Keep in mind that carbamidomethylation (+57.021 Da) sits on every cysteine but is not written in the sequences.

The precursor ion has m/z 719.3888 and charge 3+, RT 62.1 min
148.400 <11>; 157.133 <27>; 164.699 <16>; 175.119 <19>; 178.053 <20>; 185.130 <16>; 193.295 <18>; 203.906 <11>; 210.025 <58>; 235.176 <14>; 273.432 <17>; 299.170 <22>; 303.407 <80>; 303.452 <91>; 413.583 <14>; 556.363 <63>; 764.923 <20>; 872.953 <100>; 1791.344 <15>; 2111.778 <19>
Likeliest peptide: ALNISEFDSGLPAIGDPKRR [0.90]
Modified residues: none
Chemical formula: C94H154N28O30
Cleavages seen: 6 of 19
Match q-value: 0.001
Source protein: ATP-dependent RNA helicase (Dvir\GJ19298, B4M1G4)
Position in protein: 892-911
Observed mass: 2155.145 Da
Residues whose order the peaks leave open: A1-L2, S5-E6, F7-D16, P17-R19
Fragment matches: 175.119 (y1+), 556.363 (y4+), 764.923 (y14++), 872.953 (y16++), 185.130 (b2+), 299.170 (b3+), 157.133 (a2+)

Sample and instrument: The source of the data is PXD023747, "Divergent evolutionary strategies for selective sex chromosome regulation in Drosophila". The specimen is from Drosophila virilis. The sample: treatment: FLAG pull-down of MSL2vir-FLAG; extract: anti-FLAG affinity purification, on-bead tryptic digest. Protein cleavage by trypsin. Mass spectrometer: Q Exactive HF. Fragmentation method: HCD.